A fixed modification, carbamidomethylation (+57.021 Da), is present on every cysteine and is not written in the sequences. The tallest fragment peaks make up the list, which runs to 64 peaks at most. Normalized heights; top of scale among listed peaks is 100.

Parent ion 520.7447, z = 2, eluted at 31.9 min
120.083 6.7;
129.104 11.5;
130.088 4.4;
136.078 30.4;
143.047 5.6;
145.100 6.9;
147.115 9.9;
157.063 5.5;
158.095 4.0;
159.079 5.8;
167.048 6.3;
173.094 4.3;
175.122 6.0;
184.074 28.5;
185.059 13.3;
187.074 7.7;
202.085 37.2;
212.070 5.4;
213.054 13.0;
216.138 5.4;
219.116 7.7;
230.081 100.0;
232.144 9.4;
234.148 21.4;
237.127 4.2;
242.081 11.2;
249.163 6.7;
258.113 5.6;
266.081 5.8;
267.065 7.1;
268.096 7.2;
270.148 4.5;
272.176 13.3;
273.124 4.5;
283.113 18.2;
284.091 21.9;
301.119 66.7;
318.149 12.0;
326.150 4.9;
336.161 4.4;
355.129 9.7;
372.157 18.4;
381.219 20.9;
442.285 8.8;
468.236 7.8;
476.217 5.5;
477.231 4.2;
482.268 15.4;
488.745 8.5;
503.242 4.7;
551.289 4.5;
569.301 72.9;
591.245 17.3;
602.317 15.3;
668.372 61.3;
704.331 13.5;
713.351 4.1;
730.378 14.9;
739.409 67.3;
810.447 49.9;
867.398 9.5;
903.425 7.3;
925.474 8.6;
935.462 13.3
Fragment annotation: y1+ +R = 175.122; y2+ +P = 272.176; y4+ +GL = 442.285; y5+ +C = 602.317; y6+ +Q = 730.378; y1-NH3+ = 158.095; y6-NH3+ = 713.351; a2+ = 283.113; precursor-CH4SO++ = 488.745; imm(Y) = 136.078
Sequence: M[Oxidation]YQCGLPR
Conf.: 90%
Modifications: oxidation on M1
Elemental formula: C43H69N13O13S2
Share of listed intensity explained: 12%
Cleavages seen: 5 of 7
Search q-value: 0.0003
Protein match: DNA-directed RNA polymerase subunit beta' (rpoC, P77839)
Taxon: Brochothrix thermosphacta
Precursor neutral mass: 1039.475 Da
Likely interfering peptide: NDAAVSTFSK/2 at m/z 520.26, with y1+ = 147.115; b2+ = 230.081; y2+ = 234.148; b3+ = 301.119; b4+ = 372.157; y3+ = 381.219; y4+ = 482.268; y5+ = 569.301; y6+ = 668.372; y7+ = 739.409; y8+ = 810.447; y9+ = 925.474

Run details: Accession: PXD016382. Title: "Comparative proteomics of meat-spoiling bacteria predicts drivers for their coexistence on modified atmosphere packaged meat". Sample details: material: bacterial cells; medium: meat simulation medium; time: exponential growth phase. The sample was digested using trypsin. The spectra come from Q Exactive HF-X, and fragmentation was by HCD.